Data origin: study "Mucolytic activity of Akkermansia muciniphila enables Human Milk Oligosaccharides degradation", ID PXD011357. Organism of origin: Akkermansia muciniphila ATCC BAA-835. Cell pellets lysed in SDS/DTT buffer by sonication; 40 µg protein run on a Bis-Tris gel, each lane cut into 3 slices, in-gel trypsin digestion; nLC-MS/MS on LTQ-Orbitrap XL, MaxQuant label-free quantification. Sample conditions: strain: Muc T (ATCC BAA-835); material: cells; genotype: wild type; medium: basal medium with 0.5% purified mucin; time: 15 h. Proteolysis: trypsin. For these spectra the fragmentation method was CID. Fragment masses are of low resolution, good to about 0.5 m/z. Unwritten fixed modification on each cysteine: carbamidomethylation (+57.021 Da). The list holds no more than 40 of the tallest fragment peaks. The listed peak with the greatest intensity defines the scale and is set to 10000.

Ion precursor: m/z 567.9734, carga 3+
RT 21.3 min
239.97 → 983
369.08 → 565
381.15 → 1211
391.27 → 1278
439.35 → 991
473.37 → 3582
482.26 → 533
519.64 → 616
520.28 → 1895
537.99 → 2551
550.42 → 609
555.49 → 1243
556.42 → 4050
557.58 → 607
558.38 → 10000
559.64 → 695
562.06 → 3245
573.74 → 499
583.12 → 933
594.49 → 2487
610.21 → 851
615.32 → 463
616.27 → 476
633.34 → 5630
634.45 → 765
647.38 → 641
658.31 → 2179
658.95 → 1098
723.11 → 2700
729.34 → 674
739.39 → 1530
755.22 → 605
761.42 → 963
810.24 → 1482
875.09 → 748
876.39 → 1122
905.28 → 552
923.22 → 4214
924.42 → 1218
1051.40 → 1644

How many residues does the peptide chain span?
The peptide is 14 residues long.

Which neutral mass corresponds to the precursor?
Using (m/z − 1.00728) × 3, the mass is 1700.898 Da.

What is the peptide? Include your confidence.
EQEKIEALKLESER (prob. 99%)

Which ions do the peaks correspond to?
369.08: b3-H2O; 381.15: y6(2+); 391.27: y3; 439.35: y11(3+); 473.37: y8(2+); 520.28: y4; 537.99: y9(2+); 562.06: precursor-H2O(3+); 583.12: b10-H2O(2+); 594.49: y10(2+); 610.21: b5-H2O; 615.32: y5-H2O; 616.27: y5-NH3; 633.34: y5; 634.45: y5 13C; 647.38: b11-H2O(2+); 658.31: y11(2+); 723.11: y12(2+); 729.34: a6; 739.39: b6-H2O; 761.42: y6